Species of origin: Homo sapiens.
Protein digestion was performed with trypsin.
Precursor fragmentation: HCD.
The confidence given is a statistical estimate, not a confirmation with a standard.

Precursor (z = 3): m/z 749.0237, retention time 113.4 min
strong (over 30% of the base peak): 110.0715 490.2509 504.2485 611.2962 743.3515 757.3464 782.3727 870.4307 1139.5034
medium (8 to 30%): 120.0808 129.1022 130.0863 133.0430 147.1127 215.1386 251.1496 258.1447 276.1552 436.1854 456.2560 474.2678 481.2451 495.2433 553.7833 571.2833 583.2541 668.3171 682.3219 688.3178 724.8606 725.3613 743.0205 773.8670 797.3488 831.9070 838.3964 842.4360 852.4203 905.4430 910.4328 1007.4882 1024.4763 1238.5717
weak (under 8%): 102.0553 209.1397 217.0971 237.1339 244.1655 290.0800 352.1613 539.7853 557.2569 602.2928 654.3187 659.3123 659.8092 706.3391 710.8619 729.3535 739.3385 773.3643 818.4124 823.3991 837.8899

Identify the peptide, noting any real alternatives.
ELGRN[+0.9840]GEIHVDNIDVFC[+57.0215]EK
Match probability: 99%

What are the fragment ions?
[(102.06, "a1"), (110.07, "immonium H"), (120.08, "immonium F"), (129.10, "y1-H2O"), (130.09, "y1-NH3"), (133.04, "immonium C(cam)"), (147.11, "y1"), (209.14, "int. HV-CO"), (215.14, "a2"), (237.13, "int. HV"), (251.15, "int. IH"), (258.14, "y2-H2O"), (276.16, "y2"), (290.08, "int. C[+57.0215]E"), (352.16, "int. HVD"), (436.19, "y3"), (456.26, "b4"), (495.24, "b9-H2O 2+"), (504.25, "b9 2+"), (553.78, "b10 2+"), (571.28, "b5"), (583.25, "y4"), (602.29, "b11-H2O 2+"), (611.30, "b11 2+"), (659.31, "b12-H2O 2+"), (659.81, "b12-NH3 2+"), (668.32, "b12 2+"), (682.32, "y5"), (688.32, "y11 2+"), (724.86, "b13 2+"), (725.36, "b13 2+ 13C"), (729.35, "a7"), (739.34, "b7-H2O"), (743.02, "prec-H2O 3+"), (743.35, "prec-NH3 3+"), (757.35, "b7"), (773.36, "b14-H2O 2+"), (773.87, "b14-NH3 2+"), (782.37, "b14 2+"), (797.35, "y6"), (823.40, "b15-NH3 2+"), (831.91, "b15 2+"), (837.89, "y14 2+"), (838.40, "y14 2+ 13C"), (842.44, "a8"), (852.42, "b8-H2O"), (870.43, "b8"), (905.44, "b16 2+"), (910.43, "y7"), (1007.49, "b9"), (1024.48, "y8"), (1139.50, "y9"), (1238.57, "y10")]

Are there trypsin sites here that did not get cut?
1, on the C-terminal side of R4.